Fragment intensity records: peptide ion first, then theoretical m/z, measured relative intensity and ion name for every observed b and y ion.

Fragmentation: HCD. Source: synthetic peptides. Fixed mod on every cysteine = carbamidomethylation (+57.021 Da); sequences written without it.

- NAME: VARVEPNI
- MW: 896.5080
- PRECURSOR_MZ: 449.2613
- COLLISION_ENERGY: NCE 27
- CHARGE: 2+
132.102(28) y_1
171.113(6) b_2
246.145(6) y_2
278.166(6) b_5^2
326.692(27) b_6^2
343.198(22) y_3
383.714(16) b_7^2
426.282(7) b_4
555.325(100) b_5
652.378(12) b_6
727.410(3) y_6
766.421(86) b_7
798.447(5) y_7

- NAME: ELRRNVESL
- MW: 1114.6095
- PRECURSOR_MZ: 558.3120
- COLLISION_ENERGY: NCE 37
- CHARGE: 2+
132.102(46) y_1
219.134(64) y_2
243.134(3) b_2
278.172(13) b_4^2
335.193(29) b_5^2
348.177(3) y_3
384.727(18) b_6^2
399.235(7) b_3
437.249(69) y_7^2
449.249(67) b_7^2
492.765(82) b_8^2
493.791(100) y_8^2
555.336(6) b_4
717.389(15) y_6

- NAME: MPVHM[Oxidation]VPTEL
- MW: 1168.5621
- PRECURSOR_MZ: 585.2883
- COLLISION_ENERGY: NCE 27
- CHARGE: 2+
132.102(19) y_1
261.145(10) y_2
356.169(8) b_6^2
362.192(5) y_3
404.696(7) b_7^2
455.220(13) b_8^2
459.245(51) y_4
465.228(6) b_4
519.741(33) b_9^2
558.313(2) y_5
612.263(16) b_5
711.332(100) b_6
808.384(4) b_7
842.408(2) y_7
909.432(25) b_8
941.476(2) y_8
1038.475(31) b_9

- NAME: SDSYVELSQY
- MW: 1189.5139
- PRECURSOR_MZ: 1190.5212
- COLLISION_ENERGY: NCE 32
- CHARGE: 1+
182.081(4) y_1
203.066(25) b_2
290.098(82) b_3
310.140(34) y_2
397.172(22) y_3
453.162(100) b_4
510.256(10) y_4
552.230(88) b_5
639.298(9) y_5
681.273(94) b_6
794.357(37) b_7
881.389(7) b_8